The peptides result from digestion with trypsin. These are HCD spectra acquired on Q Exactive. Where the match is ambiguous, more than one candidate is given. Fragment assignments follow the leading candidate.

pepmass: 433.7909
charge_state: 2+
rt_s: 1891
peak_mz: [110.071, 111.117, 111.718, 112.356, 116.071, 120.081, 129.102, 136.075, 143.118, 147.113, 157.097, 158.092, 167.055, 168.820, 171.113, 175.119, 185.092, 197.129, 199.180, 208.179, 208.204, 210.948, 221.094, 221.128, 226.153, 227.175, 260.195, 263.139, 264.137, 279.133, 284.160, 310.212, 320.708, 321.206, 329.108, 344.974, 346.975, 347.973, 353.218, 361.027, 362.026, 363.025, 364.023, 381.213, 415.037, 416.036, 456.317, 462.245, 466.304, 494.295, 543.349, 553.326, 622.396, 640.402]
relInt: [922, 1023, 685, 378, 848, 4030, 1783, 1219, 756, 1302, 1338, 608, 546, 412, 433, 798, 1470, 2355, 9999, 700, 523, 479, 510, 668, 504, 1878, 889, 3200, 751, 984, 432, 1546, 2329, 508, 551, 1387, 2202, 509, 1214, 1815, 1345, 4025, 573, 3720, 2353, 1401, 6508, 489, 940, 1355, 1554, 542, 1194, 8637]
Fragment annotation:
* 147.113 = y1
* 260.195 = y2
* 456.317 = y4
* 543.349 = y5
* 640.402 = y6
* 320.708 = y6^2
* 227.175 = b2
* 129.102 = y1-18
* 622.396 = y6-18
* 199.180 = a2
* 284.160 = internal SPV
* 310.212 = internal PVI
* 381.213 = internal PSPV
* 494.295 = internal PSPVI
Possible peptides:
  ILPSPVIK (0.95)
Mods: none; Elemental formula: C42H75N9O10; Theoretical neutral mass: 865.5637 Da; Mass error: +4.1 ppm; Intensity explained: 48%; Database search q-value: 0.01; Precursor neutral mass: 865.567 Da